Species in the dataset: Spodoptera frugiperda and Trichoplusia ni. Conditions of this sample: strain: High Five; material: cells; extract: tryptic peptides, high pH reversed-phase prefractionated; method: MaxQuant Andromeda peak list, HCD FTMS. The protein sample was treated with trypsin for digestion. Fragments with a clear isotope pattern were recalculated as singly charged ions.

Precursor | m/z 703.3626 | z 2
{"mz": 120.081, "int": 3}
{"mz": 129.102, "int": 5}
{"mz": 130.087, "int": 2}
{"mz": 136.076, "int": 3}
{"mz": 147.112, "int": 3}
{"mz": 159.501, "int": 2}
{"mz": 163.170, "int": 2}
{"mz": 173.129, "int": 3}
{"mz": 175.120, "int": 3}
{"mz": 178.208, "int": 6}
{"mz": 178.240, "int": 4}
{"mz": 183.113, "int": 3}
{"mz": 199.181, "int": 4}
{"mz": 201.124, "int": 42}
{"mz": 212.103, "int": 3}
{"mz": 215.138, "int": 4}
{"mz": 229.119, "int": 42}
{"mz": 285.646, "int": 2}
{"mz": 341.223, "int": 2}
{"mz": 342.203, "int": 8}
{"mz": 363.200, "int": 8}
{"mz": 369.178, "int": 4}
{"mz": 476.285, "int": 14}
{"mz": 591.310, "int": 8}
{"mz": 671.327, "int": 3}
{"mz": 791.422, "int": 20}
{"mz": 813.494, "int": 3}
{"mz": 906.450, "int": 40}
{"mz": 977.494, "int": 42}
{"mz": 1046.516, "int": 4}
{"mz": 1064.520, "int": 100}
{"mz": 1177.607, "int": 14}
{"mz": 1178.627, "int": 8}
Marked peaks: {"y1": 175.120, "a2": 201.124, "b2": 229.119, "b3": 342.203, "y3": 363.200, "y4": 476.285, "y5": 591.310, "y7": 791.422, "y8": 906.450, "y9": 977.494, "y10-H2O": 1046.516, "y10": 1064.520, "y11": 1177.607}
Top hit: DLLSADSLDISTR (confidence 99%)
Modified residues: none | Chemical formula: C58H100N16O24 | Monoisotopic mass: 1404.7096 Da | Precursor mass error: +0.7 ppm | Intensity explained: 83% | Bonds covered: 9 of 12 | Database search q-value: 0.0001 | Source protein: Antichymotrypsin-2-like isoform X1 (LOC113492637, A0A7E5VCJ0) | Location: 185-197 | Protein's organism: Trichoplusia ni | Neutral mass: 1404.711 Da | Order not shown by the fragments: D1-L2, S7-L8, S11-T12